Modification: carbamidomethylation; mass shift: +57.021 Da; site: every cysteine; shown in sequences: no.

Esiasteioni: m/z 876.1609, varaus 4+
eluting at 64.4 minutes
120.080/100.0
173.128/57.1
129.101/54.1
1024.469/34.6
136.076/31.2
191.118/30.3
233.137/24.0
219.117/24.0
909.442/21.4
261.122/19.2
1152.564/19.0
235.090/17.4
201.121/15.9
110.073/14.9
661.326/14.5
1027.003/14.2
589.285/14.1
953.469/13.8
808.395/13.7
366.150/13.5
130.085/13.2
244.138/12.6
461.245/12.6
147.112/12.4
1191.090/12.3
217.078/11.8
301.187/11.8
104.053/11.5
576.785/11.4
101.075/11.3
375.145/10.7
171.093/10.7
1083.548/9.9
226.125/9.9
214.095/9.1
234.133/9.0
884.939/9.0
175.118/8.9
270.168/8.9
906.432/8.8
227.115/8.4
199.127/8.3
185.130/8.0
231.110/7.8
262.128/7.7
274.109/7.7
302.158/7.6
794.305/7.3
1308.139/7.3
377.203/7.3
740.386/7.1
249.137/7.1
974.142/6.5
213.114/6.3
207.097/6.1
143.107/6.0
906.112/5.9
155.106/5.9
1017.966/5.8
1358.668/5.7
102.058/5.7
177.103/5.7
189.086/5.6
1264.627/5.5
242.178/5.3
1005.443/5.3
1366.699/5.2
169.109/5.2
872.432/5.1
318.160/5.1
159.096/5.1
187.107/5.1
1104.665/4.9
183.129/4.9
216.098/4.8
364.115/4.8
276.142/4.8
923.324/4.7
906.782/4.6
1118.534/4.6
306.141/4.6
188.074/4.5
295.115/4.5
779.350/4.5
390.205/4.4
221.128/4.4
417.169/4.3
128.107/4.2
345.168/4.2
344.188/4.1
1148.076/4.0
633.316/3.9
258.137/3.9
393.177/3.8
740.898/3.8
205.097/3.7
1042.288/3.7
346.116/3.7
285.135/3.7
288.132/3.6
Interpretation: AFM[+15.9949]SEGFTSFSQIFHSSDLTIKDTFAEASQR
Conf.: high
PTMs: oxidation on M3 | Chemical formula: C155H229N39O52S | Error: -1.4 ppm | Intensity explained: 38% | Bond coverage: 18 of 30 | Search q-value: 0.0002 | Stretches of unproven order: A1-M3, S4-E5, G6-F7, S11-Q12, S16-L19, T20-I21, A26-E27, A28-Q30
Peak assignments:
- 104.05: Imm-M
- 110.07: Imm-H
- 120.08: Imm-F
- 175.12: y1+
- 191.12: a2+
- 364.12: internal M[+15.9949]SE
- 366.15: b3+
- 393.18: internal GFTS
- 461.25: y4+
- 576.79: y10++
- 661.33: y6+
- 808.40: y7+
- 872.43: y23+++
- 884.94: y16++
- 906.11: y24+++
- 909.44: y8+
- 953.47: y17++
- 974.14: y26+++
- 1024.47: y9+
- 1027.00: y18++
- 1083.55: y19++
- 1152.56: y10+
- 1191.09: y21++
- 1264.63: y22++
- 1308.14: y23++
- 1358.67: y24++
- 1366.70: y12+

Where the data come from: Enzyme: trypsin. What were the spectra measured on? Q Exactive HF-X.